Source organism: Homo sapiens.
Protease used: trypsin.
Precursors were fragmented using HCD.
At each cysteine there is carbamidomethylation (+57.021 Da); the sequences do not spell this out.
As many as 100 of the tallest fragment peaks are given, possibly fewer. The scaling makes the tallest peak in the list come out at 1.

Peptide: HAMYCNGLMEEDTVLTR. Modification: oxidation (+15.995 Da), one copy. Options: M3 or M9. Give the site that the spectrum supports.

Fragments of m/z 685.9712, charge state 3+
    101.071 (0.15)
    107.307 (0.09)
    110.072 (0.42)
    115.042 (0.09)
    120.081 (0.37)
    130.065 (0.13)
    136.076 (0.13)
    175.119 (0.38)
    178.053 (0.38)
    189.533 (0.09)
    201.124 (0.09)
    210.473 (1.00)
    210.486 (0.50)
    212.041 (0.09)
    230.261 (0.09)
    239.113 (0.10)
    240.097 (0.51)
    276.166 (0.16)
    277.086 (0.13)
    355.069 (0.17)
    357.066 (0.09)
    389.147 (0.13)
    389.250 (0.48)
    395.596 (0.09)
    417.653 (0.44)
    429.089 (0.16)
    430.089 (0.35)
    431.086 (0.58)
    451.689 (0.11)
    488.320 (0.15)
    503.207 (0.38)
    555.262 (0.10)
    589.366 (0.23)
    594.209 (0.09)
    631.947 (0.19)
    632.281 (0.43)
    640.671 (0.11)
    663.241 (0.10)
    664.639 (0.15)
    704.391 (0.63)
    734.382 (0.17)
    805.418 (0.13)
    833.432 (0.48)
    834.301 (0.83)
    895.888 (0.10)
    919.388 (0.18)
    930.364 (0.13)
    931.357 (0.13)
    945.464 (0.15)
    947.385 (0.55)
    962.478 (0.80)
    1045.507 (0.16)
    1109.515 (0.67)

Checked against b7+ at 834.301, b8+ at 947.385 and y9+ at 1109.515: M9 fits, no fit for M3. The modification is on M9: HAMYCNGLM[Oxidation]EEDTVLTR.

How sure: 0.99
Fragment annotation:
| m/z | ion |
|---|---|
| 110.072 | H immonium |
| 136.076 | Y immonium |
| 175.119 | y1+ |
| 201.124 | int TV |
| 276.166 | y2+ |
| 277.086 | int M[Oxidation]E |
| 389.147 | b6++ |
| 389.250 | y3+ |
| 417.653 | b7++ |
| 488.320 | y4+ |
| 503.207 | b4+ |
| 555.262 | y9++ |
| 589.366 | y5+ |
| 663.241 | b5+ |
| 664.639 | precursor-CH4SO+++ |
| 704.391 | y6+ |
| 833.432 | y7+ |
| 834.301 | b7+ |
| 919.388 | a8+ |
| 930.364 | b8-NH3+ |
| 947.385 | b8+ |
| 962.478 | y8+ |
| 1109.515 | y9+ |